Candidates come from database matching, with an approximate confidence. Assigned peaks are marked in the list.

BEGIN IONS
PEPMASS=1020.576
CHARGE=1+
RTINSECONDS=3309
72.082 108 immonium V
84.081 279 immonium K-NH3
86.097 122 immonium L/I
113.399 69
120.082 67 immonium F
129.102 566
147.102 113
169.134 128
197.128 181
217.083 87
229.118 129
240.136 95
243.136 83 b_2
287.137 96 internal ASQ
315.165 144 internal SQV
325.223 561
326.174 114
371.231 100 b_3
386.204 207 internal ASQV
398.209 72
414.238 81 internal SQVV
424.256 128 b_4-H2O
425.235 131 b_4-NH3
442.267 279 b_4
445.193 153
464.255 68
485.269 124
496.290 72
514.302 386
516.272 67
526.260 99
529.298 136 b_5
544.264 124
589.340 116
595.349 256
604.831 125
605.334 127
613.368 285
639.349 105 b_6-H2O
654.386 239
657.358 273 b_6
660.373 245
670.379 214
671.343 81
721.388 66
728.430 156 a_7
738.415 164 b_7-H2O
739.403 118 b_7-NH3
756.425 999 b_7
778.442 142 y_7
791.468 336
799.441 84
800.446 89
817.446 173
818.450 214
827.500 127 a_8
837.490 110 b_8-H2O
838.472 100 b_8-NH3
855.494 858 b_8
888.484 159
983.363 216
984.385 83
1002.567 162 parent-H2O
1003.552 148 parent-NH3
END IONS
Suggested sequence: IEKASQVVF (confidence 99%)
Chemical formula: C47H77N11O14
Theoretical neutral mass: 1019.5651 Da
Intensity explained: 46%
Cleavages seen: 7 of 8
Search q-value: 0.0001
Protein match: Kinesin-like protein KIF14 (KIF14, Q15058)
Likely also present: VEPVKTYAL/1 at m/z 1019.58, with b_2 229.118, b_3 326.174, y_5 595.349, b_6 654.386, y_7 791.468, b_7 817.446, b_8 888.484

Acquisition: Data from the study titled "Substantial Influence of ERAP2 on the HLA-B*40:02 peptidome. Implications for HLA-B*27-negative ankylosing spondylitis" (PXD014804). Organism: Homo sapiens. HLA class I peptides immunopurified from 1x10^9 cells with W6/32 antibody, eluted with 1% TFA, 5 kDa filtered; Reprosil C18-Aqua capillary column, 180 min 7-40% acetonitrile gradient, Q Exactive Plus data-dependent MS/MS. Conditions of this sample: strain: HMy2.C1R transfected with HLA-B*40:02; material: B lymphoblastoid cells; extract: HLA class I-bound peptides (W6/32 immunoaffinity, acid elution). The peptides were analyzed without enzymatic digestion. Frag. method: HCD.